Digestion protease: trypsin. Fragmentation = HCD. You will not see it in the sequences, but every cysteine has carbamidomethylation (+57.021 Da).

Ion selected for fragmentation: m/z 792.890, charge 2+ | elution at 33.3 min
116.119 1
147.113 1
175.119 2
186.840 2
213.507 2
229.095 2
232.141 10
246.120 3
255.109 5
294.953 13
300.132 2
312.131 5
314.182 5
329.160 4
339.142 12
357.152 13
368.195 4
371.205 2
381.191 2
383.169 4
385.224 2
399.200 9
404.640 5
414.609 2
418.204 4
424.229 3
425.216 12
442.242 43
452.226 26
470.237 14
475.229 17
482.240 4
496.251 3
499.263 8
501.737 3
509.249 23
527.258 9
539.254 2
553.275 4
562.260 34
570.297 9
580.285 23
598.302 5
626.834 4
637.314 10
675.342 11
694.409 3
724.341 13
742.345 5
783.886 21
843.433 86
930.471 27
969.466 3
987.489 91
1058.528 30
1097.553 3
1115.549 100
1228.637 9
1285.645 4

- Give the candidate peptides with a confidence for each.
  AGGGGGLGAGSPALSGGQ(deam)GR (very high, 99%)

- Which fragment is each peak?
  175.119 y1; 229.095 internal-GGGG; 232.141 y2; 300.132 b5; 329.160 a6; 339.142 b6-18; 357.152 b6; 418.204 y4; 442.242 a7; 452.226 b7-18; 470.237 b7; 475.229 y5; 499.263 a8; 509.249 b8-18; 527.258 b8; 562.260 y6; 570.297 a9; 580.285 b9-18; 598.302 b9; 637.314 b10-18; 675.342 y7; 724.341 b11-18; 742.345 b11; 783.886 parent-18^2; 843.433 y9; 930.471 y10; 969.466 y11-18; 987.489 y11; 1058.528 y12; 1097.553 y13-18; 1115.549 y13; 1228.637 y14; 1285.645 y15

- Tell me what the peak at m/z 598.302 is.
  At m/z 598.302: b9, corresponding to the first 9 residues (AGGGGGLGA), charge 1+.

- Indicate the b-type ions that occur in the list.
  b5, b6, b7, b8, b9 and b11.

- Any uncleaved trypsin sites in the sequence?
  Missed sites: 0.

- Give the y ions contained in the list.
  y1, y2, y4, y5, y6, y7, y9, y10, y11, y12, y13, y14 and y15.